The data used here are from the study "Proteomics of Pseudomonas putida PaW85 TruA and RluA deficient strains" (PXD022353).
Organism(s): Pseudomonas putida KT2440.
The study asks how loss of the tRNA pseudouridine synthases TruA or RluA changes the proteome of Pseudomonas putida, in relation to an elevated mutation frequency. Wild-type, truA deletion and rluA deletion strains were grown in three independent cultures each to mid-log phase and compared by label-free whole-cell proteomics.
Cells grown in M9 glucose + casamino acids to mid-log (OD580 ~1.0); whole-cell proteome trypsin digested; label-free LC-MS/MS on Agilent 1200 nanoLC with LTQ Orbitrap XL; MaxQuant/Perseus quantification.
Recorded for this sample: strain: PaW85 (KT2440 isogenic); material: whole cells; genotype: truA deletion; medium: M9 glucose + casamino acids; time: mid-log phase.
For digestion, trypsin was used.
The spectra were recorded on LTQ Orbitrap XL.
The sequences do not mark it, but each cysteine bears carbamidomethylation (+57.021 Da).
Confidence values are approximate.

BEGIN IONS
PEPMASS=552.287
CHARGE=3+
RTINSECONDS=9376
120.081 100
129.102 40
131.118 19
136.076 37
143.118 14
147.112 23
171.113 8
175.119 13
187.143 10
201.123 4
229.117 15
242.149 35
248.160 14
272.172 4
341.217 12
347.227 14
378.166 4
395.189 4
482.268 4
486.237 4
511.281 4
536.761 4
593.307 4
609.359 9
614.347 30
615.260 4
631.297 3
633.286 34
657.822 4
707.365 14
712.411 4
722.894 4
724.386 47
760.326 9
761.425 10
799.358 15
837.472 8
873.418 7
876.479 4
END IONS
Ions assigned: y1 175.119, y5 631.297, y6 760.326, y7 873.418, y9^2 536.761, y10^2 593.307, y11^2 657.822, y12^2 707.365, b2 242.149, b3 341.217
What it could be:
1) LQVELAQLEHMSTR: 90%
Mods: none
Calculated monoisotopic mass: 1653.8508 Da
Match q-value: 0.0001
Source protein: GTPase HflX (hflX, Q88DD4)
Position in protein: 123-136
Order not shown by the fragments: L1-Q2, A6-Q7, H10-T13
Looks chimeric with: TPASFEPSIDYVVTK, 3+, precursor 551.95. Ions: y1 147.112, y2 248.160, y3 347.227, y5 609.359, b6 633.286, y6 724.386, y7 837.472